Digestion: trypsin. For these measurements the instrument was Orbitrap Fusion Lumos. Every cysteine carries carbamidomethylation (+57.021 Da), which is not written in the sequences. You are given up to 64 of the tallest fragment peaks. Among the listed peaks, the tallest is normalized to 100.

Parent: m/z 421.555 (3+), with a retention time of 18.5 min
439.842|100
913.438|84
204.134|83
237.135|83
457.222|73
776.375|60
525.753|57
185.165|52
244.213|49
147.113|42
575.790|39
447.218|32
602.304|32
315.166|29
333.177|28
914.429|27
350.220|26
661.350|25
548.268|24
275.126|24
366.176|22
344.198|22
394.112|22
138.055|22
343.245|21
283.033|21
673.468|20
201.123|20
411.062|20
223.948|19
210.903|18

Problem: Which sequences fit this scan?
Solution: IVHHDITNEGK, very high, 99%

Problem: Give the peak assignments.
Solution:
y1: 147.113
y2: 204.134
y3: 333.177
y4: 447.218
y5: 548.268
y6: 661.350
y7: 776.375
y8: 913.438
y8²⁺: 457.222
y9²⁺: 525.753
b3: 350.220
b5: 602.304
y3-H2O: 315.166
a2: 185.165
int VH: 237.135
int HH: 275.126
int HDI: 366.176

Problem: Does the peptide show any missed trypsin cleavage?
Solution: There are none.

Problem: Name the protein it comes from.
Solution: Protein kinase, putative (EHI_103810, C4LVM3), residues 267 to 277 (shared; other genes: 2).

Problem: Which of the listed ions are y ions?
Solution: y1, y2, y3, y4, y5, y6, y7, y8 and y9.

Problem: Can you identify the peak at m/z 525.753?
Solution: The peak at m/z 525.753 is the ion y9²⁺, which here means the last 9 residues (HHDITNEGK), charge 2+.